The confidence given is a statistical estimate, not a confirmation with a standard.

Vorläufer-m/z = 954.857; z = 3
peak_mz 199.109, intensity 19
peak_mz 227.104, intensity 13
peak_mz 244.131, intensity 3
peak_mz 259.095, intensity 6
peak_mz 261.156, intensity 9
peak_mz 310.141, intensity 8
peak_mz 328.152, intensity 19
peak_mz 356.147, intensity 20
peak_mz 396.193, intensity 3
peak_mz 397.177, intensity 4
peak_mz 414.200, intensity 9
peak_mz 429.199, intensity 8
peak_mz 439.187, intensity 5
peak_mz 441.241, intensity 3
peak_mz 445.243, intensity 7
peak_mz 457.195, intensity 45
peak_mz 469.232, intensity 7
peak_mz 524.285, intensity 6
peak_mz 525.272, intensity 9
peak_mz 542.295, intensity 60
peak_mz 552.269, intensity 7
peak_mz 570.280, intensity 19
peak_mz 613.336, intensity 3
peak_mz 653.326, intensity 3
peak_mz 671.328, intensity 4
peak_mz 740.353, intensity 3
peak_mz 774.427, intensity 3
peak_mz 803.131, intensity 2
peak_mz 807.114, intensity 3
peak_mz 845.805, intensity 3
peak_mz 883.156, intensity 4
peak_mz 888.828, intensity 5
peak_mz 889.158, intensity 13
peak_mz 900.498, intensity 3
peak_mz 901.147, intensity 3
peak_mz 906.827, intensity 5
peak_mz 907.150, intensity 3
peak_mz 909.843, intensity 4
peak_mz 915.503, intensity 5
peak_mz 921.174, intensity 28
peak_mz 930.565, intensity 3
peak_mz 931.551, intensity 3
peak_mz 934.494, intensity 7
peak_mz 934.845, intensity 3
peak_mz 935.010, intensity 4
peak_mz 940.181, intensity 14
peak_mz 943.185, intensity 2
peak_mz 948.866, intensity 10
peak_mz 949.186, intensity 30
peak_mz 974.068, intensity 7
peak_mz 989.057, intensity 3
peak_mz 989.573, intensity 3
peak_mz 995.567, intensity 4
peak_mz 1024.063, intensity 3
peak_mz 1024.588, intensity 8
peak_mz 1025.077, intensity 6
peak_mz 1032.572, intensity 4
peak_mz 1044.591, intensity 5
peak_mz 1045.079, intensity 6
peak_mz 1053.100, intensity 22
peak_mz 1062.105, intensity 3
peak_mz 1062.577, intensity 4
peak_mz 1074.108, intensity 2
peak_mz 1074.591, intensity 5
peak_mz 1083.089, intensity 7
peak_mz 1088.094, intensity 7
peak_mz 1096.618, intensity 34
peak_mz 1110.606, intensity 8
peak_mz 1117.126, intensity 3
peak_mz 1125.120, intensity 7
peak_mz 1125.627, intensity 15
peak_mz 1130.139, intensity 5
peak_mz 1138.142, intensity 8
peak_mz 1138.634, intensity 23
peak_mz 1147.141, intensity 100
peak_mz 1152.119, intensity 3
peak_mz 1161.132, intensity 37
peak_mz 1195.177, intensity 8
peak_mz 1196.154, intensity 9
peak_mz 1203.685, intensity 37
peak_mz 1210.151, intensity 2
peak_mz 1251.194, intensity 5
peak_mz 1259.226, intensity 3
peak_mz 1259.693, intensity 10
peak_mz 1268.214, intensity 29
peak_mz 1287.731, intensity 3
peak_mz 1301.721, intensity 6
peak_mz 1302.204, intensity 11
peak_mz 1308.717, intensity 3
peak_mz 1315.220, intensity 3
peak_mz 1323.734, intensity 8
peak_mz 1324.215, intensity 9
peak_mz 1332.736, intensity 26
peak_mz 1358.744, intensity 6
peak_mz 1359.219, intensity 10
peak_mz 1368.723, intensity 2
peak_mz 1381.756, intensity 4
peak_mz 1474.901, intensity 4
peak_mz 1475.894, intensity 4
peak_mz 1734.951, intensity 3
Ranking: {"TPEEITSGTSGTARPIIRPATLAPPSNK": 0.60, "TPEEITSGTGGTTRPIIRPATLAPPSNK": 0.25}
Different peptides fit this precursor.
Fragment assignments under the best match: {"199.109": "b2+", "227.104": "internal PE", "244.131": "y2-NH3+", "259.095": "internal EE", "261.156": "y2+", "310.141": "b3-H2O+", "328.152": "b3+", "356.147": "internal PEE", "396.193": "internal PPSN", "429.199": "a4+", "439.187": "b4-H2O+", "441.241": "y9-NH3++", "445.243": "y4+", "457.195": "b4+", "469.232": "internal PEEI", "524.285": "y5-H2O+", "525.272": "y5-NH3+", "542.295": "y5+", "552.269": "b5-H2O+", "570.280": "b5+", "613.336": "y6+", "653.326": "b6-H2O+", "671.328": "b6+", "740.353": "b7-H2O+", "845.805": "y25+++", "921.174": "y27+++", "934.494": "b18++", "949.186": "p-NH3+++", "974.068": "y19++", "995.567": "y10+", "1024.588": "y20++", "1044.591": "y21-NH3++", "1053.100": "y21++", "1088.094": "y22-NH3++", "1096.618": "y22++", "1125.627": "b22++", "1138.142": "y23-H2O++", "1138.634": "y23-NH3++", "1147.141": "y23++", "1152.119": "b23-H2O++", "1161.132": "b23++", "1195.177": "y24-NH3++", "1203.685": "y24++", "1259.693": "y25-NH3++", "1268.214": "y25++", "1301.721": "b26++", "1323.734": "y26-H2O++", "1324.215": "y26-NH3++", "1332.736": "y26++", "1358.744": "b27++", "1474.901": "y14+", "1475.894": "y14+ iso1"}

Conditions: Species in the dataset: Influenza B virus and Influenza B virus (B/Yamanashi/61/2008). Sample conditions: strain: B/Yamanashi/61/2008; extract: in-gel tryptic digest. Digestion of the proteins employed trypsin. The instrument in this experiment was Q Exactive.